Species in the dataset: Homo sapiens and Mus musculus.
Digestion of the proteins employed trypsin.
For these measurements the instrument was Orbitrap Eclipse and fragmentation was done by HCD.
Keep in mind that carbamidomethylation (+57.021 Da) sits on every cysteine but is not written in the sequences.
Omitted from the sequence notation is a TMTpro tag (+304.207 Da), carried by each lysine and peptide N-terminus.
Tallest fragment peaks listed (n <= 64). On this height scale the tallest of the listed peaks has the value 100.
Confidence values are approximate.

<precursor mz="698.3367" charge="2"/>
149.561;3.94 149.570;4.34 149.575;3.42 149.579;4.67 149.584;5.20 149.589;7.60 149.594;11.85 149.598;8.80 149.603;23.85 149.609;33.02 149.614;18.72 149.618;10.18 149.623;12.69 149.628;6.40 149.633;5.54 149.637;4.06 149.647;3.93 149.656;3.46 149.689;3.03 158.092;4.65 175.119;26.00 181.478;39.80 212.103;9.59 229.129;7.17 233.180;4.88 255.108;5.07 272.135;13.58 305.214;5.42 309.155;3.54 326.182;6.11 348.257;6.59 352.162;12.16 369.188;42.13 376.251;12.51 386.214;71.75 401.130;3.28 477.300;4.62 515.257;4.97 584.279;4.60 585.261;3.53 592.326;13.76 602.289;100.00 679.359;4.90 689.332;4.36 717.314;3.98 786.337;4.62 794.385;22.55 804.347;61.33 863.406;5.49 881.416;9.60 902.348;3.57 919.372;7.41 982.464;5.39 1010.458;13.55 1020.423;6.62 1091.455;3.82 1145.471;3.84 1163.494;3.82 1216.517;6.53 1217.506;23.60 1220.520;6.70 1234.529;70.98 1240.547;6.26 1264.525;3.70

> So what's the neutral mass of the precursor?
1394.659 Da; that is (m/z − 1.00728) times 2.

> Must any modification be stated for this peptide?
The answer is no.

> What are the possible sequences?
ATDSDSEPNR, probability 0.99

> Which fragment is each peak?
158.092 y1-NH3; 175.119 y1; 212.103 int PN; 272.135 y2-NH3; 305.214 tag ion; 348.257 a1; 369.188 y3-NH3; 376.251 b1; 386.214 y3; 477.300 b2; 515.257 y4; 584.279 y5-H2O; 585.261 y5-NH3; 592.326 b3; 602.289 y5; 679.359 b4; 689.332 p-H2O^2+; 717.314 y6; 786.337 y7-H2O; 794.385 b5; 804.347 y7; 863.406 b6-H2O; 881.416 b6; 902.348 y8-NH3; 919.372 y8; 982.464 a7; 1010.458 b7; 1020.423 y9